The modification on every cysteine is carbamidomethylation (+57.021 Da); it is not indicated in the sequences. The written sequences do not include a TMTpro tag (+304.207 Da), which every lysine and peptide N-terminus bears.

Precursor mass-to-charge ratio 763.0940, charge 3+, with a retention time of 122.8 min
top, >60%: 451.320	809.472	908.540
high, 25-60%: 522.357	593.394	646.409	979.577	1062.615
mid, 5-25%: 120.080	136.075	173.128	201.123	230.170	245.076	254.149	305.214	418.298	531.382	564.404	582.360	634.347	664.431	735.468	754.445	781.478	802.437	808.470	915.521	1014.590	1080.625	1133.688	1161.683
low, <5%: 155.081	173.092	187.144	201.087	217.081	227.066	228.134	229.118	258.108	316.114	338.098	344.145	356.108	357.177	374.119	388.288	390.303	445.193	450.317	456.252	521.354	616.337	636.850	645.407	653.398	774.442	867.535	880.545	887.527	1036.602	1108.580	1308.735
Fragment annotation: 451.320 -> y1 +K | 522.357 -> y2 +A | 593.394 -> y3 +A | 664.431 -> y4 +A | 735.468 -> y5 +A | 1108.580 -> y8 +EDE | 418.298 -> b1 +L | 531.382 -> b2 +L | 646.409 -> b3 +D | 809.472 -> b4 +Y | 908.540 -> b5 +V | 979.577 -> b6 +A | 1080.625 -> b7 +T | 1308.735 -> b9 +VE | 1062.615 -> b7-H2O | 1161.683 -> b8-H2O | 390.303 -> a1 | 781.478 -> a4 | 880.545 -> a5 | 155.081 -> internal-AT-H2O | 173.092 -> internal-AT | 173.128 -> internal-TV-CO | 201.087 -> internal-EA | 201.123 -> internal-TV | 217.081 -> internal-ED-CO | 227.066 -> internal-ED-H2O | 229.118 -> internal-LD | 245.076 -> internal-ED | 316.114 -> internal-DEA | 344.145 -> internal-VED | 356.108 -> internal-EDE-H2O | 374.119 -> internal-EDE | 445.193 -> internal-TVED | 136.075 -> immonium Y | 305.214 -> tag ion
Possible identities: {"LLDYVATVEDEAAAAK": 0.99}
Calculated monoisotopic mass: 2286.2604 Da
Share of listed intensity explained: 79%
Bond coverage: 14 of 15
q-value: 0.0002
Protein: Dual E2 ubiquitin-conjugating enzyme/E3 ubiquitin-protein ligase BIRC6 (Birc6, O88738)
Species: Mus musculus
Observed mass: 2286.260 Da
Probable co-eluting peptide: NQSPAIVQEFLTAMK, 3+, precursor 762.43. Ions: 582.360 -> y2 | 634.347 -> b3 | 653.398 -> y3 | 754.445 -> y4 | 802.437 -> b5 | 915.521 -> b6 | 1014.590 -> b7

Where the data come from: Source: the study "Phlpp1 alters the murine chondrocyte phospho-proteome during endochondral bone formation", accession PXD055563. The material is from Mus musculus. Conditions of this sample: material: chondrocytes; extract: total protein (unenriched); fraction: 03. For digestion, trypsin was used. Instrument: Orbitrap Fusion Lumos.